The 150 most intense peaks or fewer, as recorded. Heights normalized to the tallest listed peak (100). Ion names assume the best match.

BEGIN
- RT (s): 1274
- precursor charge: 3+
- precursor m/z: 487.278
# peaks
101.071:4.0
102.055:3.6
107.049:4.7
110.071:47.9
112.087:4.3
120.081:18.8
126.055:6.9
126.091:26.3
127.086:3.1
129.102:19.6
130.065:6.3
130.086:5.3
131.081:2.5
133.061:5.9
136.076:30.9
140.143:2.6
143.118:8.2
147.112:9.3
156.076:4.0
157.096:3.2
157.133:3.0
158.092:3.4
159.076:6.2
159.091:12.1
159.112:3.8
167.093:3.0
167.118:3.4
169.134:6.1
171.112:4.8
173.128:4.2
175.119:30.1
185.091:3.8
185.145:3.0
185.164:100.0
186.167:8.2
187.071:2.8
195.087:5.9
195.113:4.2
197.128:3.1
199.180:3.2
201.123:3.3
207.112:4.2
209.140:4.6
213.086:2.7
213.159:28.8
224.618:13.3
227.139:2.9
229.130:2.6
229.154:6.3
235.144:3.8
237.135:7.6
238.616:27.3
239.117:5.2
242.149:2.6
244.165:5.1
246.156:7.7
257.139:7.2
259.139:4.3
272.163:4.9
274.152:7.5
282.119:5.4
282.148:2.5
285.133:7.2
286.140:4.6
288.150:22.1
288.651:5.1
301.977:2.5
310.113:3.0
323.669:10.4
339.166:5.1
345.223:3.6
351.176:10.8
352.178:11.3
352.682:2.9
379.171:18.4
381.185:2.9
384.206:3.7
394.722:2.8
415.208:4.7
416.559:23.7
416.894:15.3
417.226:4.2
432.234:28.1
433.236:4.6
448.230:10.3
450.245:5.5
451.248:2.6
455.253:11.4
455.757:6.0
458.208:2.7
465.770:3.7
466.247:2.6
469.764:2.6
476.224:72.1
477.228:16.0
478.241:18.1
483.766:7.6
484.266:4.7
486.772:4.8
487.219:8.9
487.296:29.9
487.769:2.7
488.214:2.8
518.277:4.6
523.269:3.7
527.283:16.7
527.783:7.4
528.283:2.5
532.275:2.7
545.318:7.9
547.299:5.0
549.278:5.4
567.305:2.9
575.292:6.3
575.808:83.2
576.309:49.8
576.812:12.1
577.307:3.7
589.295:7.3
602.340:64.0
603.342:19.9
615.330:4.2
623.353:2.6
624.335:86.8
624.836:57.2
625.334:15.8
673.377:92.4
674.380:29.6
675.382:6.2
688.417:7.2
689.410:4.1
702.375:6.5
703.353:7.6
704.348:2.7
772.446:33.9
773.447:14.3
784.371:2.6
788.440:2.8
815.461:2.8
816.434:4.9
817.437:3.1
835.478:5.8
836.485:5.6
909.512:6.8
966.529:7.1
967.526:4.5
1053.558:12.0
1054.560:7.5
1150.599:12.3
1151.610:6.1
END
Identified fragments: 175.119 = y1, 246.156 = y2, 432.234 = y3, 545.318 = y4, 602.340 = y5, 673.377 = y6, 772.446 = y7, 909.512 = y8, 455.253 = y8(2+), 966.529 = y9, 483.766 = y9(2+), 1053.558 = y10, 527.283 = y10(2+), 575.808 = y11(2+), 384.206 = y11(3+), 624.335 = y12(2+), 416.559 = y12(3+), 213.159 = b2, 158.092 = y1-NH3, 229.130 = y2-NH3, 415.208 = y3-NH3, 518.277 = y10-H2O(2+), 615.330 = y12-H2O(2+), 185.164 = a2, 143.118 = internal VA-CO, 157.096 = internal PS-CO, 167.093 = internal GH-CO, 167.118 = internal PP-CO, 169.134 = internal VP-CO, 171.112 = internal VA, 185.091 = internal PS, 195.087 = internal GH, 195.113 = internal PP, 197.128 = internal VP, 209.140 = internal HV-CO, 237.135 = internal HV, 242.149 = internal AGI, 282.119 = internal SGH, 339.166 = internal PPSG, 379.171 = internal PSGH, 381.185 = internal SGHV, 476.224 = internal PPSGH, 478.241 = internal PSGHV, 549.278 = internal PSGHVA, 575.292 = internal PPSGHV, 110.071 = H immonium, 112.087 = R-NH3 immonium, 159.091 = W immonium, 186.167 = a2+i, 416.894 = y12(3+)+i, 417.226 = y12(3+)+2i, 433.236 = y3+i, 455.757 = y8(2+)+i, 477.228 = internal PPSGH+i, 484.266 = y9(2+)+i, 527.783 = y10(2+)+i, 528.283 = y10(2+)+2i, 576.309 = y11(2+)+i, 576.812 = y11(2+)+2i, 603.342 = y5+i, 624.836 = y12(2+)+i, 625.334 = y12(2+)+2i, 674.380 = y6+i, 675.382 = y6+2i, 773.447 = y7+i, 967.526 = y9+i, 1054.560 = y10+i
Sequence: LVPPSGHVAGIWAR
Conf.: 99%
Close rivals: none in contention
Calculated monoisotopic mass: 1458.8096 Da | Share of listed intensity explained: 69% | Bond coverage: 12 of 13 | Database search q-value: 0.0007 | From protein: Phage tail sheath family protein (SCO4253, Q9L0N8) | Residues: 345-358 | Protein's organism: Streptomyces coelicolor | Measured neutral mass: 1458.812 Da

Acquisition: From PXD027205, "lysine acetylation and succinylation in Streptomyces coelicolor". The sample is from Streptomyces coelicolor. Mycelium from TSB with 50 mM glucose was lysed in urea buffer with deacetylase inhibitors, TCA-precipitated and trypsin-digested. Acetyl- or succinyl-lysine peptides were enriched with antibody beads and run by nanoLC-MS/MS, data-dependent top 20, on a Q Exactive Orbitrap. Experimental condition: strain: M145; material: mycelium cells; medium: TSB with 50 mM glucose; time: log phase, 2 days. Digest: trypsin. Fragmentation by HCD; spectra measured on Q Exactive HF-X.